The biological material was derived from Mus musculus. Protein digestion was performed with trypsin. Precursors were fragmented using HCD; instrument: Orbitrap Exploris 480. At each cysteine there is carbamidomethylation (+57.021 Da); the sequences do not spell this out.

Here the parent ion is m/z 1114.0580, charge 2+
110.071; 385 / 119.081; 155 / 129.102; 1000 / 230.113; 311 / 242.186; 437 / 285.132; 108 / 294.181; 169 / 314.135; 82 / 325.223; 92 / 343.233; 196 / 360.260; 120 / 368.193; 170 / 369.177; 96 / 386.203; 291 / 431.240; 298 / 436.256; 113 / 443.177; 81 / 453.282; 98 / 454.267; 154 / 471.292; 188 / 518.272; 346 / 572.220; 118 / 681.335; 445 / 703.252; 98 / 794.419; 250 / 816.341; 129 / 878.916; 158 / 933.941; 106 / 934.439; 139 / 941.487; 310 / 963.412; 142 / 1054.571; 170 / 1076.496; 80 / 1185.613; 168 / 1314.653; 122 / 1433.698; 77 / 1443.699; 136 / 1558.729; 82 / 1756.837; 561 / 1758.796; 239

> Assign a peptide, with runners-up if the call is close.
  LKTQPTDEEMLFIYSHFK: 99%

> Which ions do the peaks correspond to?
294.181 [y2]; 431.240 [y3]; 518.272 [y4]; 681.335 [y5]; 794.419 [y6]; 941.487 [y7]; 1054.571 [y8]; 1185.613 [y9]; 1314.653 [y10]; 1443.699 [y11]; 1558.729 [y12]; 1756.837 [y14]; 878.916 [y14^2]; 242.186 [b2]; 343.233 [b3]; 471.292 [b4]; 1433.698 [b12]; 129.102 [y1-H2O]; 933.941 [y15-H2O^2]; 934.439 [y15-NH3^2]; 325.223 [b3-H2O]; 453.282 [b4-H2O]; 454.267 [b4-NH3]; 230.113 [internal-TQ]; 285.132 [internal-HF]; 314.135 [internal-PTD]; 443.177 [internal-PTDE]; 572.220 [internal-PTDEE]; 110.071 [immonium H]

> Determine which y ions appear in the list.
y2, y3, y4, y5, y6, y7, y8, y9, y10, y11, y12 and y14.

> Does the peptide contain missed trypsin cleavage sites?
1, on the C-terminal side of K2.

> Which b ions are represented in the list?
b2, b3, b4 and b12.

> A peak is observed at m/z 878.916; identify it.
m/z 878.916 is due to y14^2, that is, the last 14 residues (PTDEEMLFIYSHFK), charge 2+.